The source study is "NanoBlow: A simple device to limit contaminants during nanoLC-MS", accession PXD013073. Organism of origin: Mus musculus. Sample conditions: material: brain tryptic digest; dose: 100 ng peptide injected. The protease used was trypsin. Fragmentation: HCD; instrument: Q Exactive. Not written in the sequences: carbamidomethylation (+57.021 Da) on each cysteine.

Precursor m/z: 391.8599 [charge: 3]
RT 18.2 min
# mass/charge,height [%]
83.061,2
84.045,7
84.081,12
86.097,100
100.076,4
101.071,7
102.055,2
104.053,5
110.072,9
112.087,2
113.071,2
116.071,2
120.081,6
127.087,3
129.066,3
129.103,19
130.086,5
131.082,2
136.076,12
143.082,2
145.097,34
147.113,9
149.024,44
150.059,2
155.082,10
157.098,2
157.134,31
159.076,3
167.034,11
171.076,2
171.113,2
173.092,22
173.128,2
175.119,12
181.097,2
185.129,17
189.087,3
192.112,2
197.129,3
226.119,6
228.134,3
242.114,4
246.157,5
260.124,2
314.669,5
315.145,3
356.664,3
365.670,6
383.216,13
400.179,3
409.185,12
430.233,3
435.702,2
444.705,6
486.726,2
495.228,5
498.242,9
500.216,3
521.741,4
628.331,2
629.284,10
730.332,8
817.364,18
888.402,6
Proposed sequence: LATASTMDHAR
Confidence: confident
Molecular formula: C47H80N16O17S; Calculated monoisotopic mass: 1172.5608 Da; Precursor error: -2.5 ppm; Intensity explained: 66%; Bonds covered: 9 of 10; Species: Mus musculus; Neutral mass: 1172.558 Da; Cleavage: one end was not made by the enzyme; Order taken from the database: L1-A2
Peaks accounted for: 86.097 (imm(L/I)) | 104.053 (imm(M)) | 110.072 (imm(H)) | 112.087 (imm(R-NH3)) | 131.082 (AS-CO internal) | 145.097 (AT-CO internal) | 155.082 (AT-H2O internal) | 157.134 (a2) | 159.076 (AS internal) | 171.076 (ST-H2O internal) | 173.092 (AT internal) | 175.119 (y1) | 185.129 (b2) | 189.087 (ST internal) | 192.112 (y3(2+)) | 242.114 (TAS-H2O internal) | 246.157 (y2) | 260.124 (TAS internal) | 315.145 (y5(2+)) | 356.664 (y6-H2O(2+)) | 365.670 (y6(2+)) | 383.216 (y3) | 400.179 (y7-H2O(2+)) | 409.185 (y7(2+)) | 435.702 (y8-H2O(2+)) | 444.705 (y8(2+)) | 495.228 (y9(2+)) | 498.242 (y4) | 521.741 (y10-H2O(2+)) | 629.284 (y5) | 730.332 (y6) | 817.364 (y7) | 888.402 (y8)